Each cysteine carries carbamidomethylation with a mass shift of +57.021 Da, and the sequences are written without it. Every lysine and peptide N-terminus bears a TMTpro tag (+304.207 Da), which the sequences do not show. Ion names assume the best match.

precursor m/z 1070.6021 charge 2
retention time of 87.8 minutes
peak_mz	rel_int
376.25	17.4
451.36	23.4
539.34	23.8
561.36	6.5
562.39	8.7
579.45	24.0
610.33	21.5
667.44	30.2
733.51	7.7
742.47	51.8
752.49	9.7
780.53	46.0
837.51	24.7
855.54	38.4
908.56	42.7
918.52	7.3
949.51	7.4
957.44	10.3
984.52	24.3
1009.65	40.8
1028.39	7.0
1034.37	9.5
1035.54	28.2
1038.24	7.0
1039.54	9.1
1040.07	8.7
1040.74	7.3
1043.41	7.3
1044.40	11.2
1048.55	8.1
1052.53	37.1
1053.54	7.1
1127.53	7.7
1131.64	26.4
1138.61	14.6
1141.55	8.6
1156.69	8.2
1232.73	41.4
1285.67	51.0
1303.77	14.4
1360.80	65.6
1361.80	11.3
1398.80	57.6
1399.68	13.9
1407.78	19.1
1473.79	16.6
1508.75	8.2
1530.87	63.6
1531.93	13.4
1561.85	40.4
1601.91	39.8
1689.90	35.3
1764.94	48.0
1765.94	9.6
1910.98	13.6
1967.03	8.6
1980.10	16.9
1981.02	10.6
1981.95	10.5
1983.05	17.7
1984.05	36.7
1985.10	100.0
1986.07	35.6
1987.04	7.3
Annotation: [(451.36, "y1 +K"), (579.45, "y2 +Q"), (742.47, "y3 +Y"), (855.54, "y4 +L"), (984.52, "y5 +E"), (1131.64, "y6 +F"), (1232.73, "y7 +T"), (1303.77, "y8 +A"), (1360.80, "y9 +G"), (1473.79, "y10 +L"), (1530.87, "y11 +G"), (1601.91, "y12 +A"), (1764.94, "y13 +Y"), (376.25, "b1 +A"), (539.34, "b2 +Y"), (610.33, "b3 +A"), (667.44, "b4 +G"), (780.53, "b5 +L"), (837.51, "b6 +G"), (908.56, "b7 +A"), (1009.65, "b8 +T"), (1156.69, "b9 +F"), (1285.67, "b10 +E"), (1398.80, "b11 +L"), (1561.85, "b12 +Y"), (1689.90, "b13 +Q"), (561.36, "y2-H2O"), (562.39, "y2-NH3"), (1138.61, "b9-H2O"), (752.49, "a5"), (1361.80, "y9 isotope"), (1399.68, "b11 isotope"), (1531.93, "y11 isotope"), (1765.94, "y13 isotope")]
First choice: AYAGLGATFELYQK (very high)
Modifications: only the fixed ones
Molecular formula: C88[13C]14H156N18[15N]4O27
Bond coverage: 13 of 13
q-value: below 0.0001
From protein: Neutral metalloproteinase (KY5_2644, A0A291Q7R8)
Location: 114-127
Neutral mass: 2139.190 Da
Order not fixed by the main ion series: none

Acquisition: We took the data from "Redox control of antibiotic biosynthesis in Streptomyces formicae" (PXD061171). Species: Streptomyces formicae. Conditions of this sample: material: whole-cell biomass; medium: SFM agar; time: 5 days growth. Peptides were generated by digestion with trypsin. Acquisition: CID on Orbitrap Eclipse. Fragment masses are of low resolution, good to about 0.5 m/z.